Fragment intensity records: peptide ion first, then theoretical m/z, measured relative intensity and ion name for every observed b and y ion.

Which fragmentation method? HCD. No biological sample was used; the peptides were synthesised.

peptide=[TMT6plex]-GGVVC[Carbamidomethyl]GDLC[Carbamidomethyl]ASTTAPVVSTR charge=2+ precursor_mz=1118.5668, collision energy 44
175.119 (43) <y1>; 276.167 (10) <y2>; 287.192 (32) <b1>; 344.213 (88) <b2>; 363.199 (13) <y3>; 443.282 (100) <b3>; 462.267 (7) <y4>; 542.350 (48) <b4>; 658.388 (21) <y6>; 702.381 (23) <b5>
729.425 (12) <y7>; 759.402 (10) <b6>; 830.473 (7) <y8>; 874.429 (93) <b7>; 987.513 (26) <b8>; 1018.553 (4) <y10>; 1089.590 (5) <y11>; 1147.544 (11) <b9>; 1218.581 (4) <b10>; 1249.620 (5) <y12>
1305.613 (5) <b11>; 1362.705 (15) <y13>

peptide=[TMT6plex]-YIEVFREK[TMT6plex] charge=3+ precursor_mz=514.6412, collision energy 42
331.213 (3) <y3(2+)>; 376.276 (54) <y1>; 393.234 (55) <b1>; 404.748 (5) <y4(2+)>; 454.282 (26) <y5(2+)>; 506.318 (63) <b2>; 518.803 (4) <y6(2+)>; 519.303 (11) <b6(2+)>; 575.345 (19) <y7(2+)>; 583.824 (4) <b7(2+)>
635.360 (100) <b3>; 734.429 (36) <b4>; 808.488 (4) <y4>; 881.497 (8) <b5>; 907.556 (3) <y5>; 1036.599 (4) <y6>; 1149.683 (4) <y7>

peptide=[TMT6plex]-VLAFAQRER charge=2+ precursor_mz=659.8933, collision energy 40
175.119 (85) <y1>; 304.162 (14) <y2>; 329.239 (100) <b1>; 439.236 (2) <y7(2+)>; 442.323 (58) <b2>; 460.263 (7) <y3>; 495.778 (5) <y8(2+)>; 508.316 (29) <b7(2+)>; 513.360 (64) <b3>; 572.837 (14) <b8(2+)>
588.321 (3) <y4>; 731.465 (39) <b5>; 806.427 (9) <y6>; 859.524 (22) <b6>; 877.464 (14) <y7>; 990.548 (25) <y8>; 1015.625 (8) <b7>

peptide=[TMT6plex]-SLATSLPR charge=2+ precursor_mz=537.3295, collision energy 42
175.119 (36) <y1>; 272.172 (47) <y2>; 317.202 (38) <b1>; 385.256 (10) <y3>; 430.286 (34) <b2>; 472.288 (14) <y4>; 501.323 (48) <b3>; 573.336 (13) <y5>; 602.371 (49) <b4>; 644.373 (25) <y6>
689.403 (100) <b5>; 757.457 (18) <y7>; 802.487 (25) <b6>

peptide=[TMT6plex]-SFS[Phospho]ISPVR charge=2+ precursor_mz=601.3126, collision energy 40
175.119 (100) <y1>; 274.187 (3) <y2>; 317.202 (31) <b1>; 371.240 (33) <y3>; 458.272 (20) <y4>; 464.271 (13) <b2>; 571.356 (26) <y5>; 831.385 (2) <b5>